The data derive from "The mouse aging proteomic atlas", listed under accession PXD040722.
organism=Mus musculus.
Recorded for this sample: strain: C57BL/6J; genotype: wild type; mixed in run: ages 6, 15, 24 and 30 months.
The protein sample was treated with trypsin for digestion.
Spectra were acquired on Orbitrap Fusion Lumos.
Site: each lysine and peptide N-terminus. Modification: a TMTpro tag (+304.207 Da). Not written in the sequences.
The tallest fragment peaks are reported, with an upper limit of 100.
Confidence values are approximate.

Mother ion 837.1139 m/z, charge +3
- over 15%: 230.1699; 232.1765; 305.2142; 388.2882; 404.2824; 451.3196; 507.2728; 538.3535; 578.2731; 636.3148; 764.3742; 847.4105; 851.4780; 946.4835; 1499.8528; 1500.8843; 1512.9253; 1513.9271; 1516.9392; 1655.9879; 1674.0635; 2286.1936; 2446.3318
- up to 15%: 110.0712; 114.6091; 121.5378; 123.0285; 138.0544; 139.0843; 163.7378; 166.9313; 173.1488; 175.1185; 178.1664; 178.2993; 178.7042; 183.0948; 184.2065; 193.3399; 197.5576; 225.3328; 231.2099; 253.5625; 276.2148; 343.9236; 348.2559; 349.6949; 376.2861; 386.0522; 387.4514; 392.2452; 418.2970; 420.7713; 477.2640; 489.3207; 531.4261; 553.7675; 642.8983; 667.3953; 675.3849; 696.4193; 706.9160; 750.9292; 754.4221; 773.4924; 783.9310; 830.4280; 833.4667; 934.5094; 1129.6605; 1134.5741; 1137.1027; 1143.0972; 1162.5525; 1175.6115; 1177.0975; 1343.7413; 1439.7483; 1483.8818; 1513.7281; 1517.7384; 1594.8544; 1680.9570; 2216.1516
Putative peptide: SN(+0.98)EQM(+15.99)VSEKPSESK, very high
Modified residues: deamidation on N2 and oxidation on M5
Elemental formula: C87[13C]21H180N20[15N]6O38S
Cleavages seen: 11 of 13
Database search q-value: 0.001
Organism: Mus musculus
Explained peaks: 305.21 is cleaved tag, 392.25 is b1, 451.32 is y1, 507.27 is b2, 538.35 is y2, 636.31 is b3, 667.40 is y3, 706.92 is y7++, 754.42 is y4, 764.37 is b4, 833.47 is y5-H2O, 847.41 is b5-CH4SO, 851.48 is y5, 946.48 is b6-CH4SO, 1162.55 is b8-CH4SO, 1499.85 is y8, 1594.85 is b9-CH4SO